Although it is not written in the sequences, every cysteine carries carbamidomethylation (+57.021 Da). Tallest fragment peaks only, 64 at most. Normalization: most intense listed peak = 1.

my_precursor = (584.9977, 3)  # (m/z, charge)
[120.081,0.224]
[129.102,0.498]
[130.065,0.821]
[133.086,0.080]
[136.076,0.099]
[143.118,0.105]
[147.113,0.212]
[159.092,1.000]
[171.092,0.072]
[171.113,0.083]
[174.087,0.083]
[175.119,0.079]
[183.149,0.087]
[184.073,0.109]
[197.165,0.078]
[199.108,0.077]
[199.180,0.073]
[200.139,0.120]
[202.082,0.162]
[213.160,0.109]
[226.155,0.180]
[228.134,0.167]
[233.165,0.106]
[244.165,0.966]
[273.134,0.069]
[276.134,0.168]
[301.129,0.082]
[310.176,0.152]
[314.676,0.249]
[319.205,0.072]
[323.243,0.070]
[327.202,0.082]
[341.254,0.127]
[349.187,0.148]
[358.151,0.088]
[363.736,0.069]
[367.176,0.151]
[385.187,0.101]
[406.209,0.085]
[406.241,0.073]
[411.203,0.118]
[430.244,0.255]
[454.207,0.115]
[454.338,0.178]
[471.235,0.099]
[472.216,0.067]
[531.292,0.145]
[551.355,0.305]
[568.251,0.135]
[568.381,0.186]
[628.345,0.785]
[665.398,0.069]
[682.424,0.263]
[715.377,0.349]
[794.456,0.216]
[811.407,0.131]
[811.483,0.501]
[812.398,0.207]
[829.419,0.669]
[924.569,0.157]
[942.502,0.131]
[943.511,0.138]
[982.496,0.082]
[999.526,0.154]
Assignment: KLVLNWGLNSPTWPK (confidence 99%)
Mods: none | Chemical formula: C84H129N21O20 | Mass error: -0.6 ppm | Protein: Uncharacterized conserved protein (A0A0F7SSL6) | Location: 262-276 | Organism: Phaffia rhodozyma
Peak identities:
  129.102 y1-H2O
  143.118 internal GL-CO
  147.113 y1
  159.092 immonium W
  171.113 internal GL
  174.087 internal NS-CO
  184.073 internal NS-H2O
  199.108 internal PT
  200.139 internal LN-CO
  202.082 internal NS
  213.160 internal LV
  226.155 y2-H2O
  228.134 internal LN
  244.165 y2
  273.134 internal NW-CO
  301.129 internal NW
  314.676 y5++
  323.243 b3-H2O
  327.202 internal VLN
  341.254 b3
  349.187 y6-H2O++
  358.151 internal NWG
  367.176 internal PTW-H2O
  385.187 internal PTW
  406.209 y7-H2O++
  406.241 b7++
  430.244 y3
  454.338 b4
  471.235 internal LNWG
  472.216 internal SPTW
  531.292 y4
  551.355 b5-NH3
  568.381 b5
  628.345 y5
  715.377 y6
  794.456 b7-NH3
  811.407 y7-H2O
  811.483 b7
  812.398 y7-NH3
  829.419 y7
  924.569 b8
  942.502 y8
  943.511 y8 M+1
  982.496 y9-NH3
  999.526 y9

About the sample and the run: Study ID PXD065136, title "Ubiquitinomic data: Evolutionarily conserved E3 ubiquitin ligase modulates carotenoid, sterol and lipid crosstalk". Source organism: Phaffia rhodozyma. Sample conditions: strain: CBS 6938; material: cells; time: 12 h culture; extract: K-ε-GG ubiquitin remnant peptide enrichment. Proteins were cut into peptides with trypsin. Note that the data were acquired on Q Exactive HF-X with HCD fragmentation.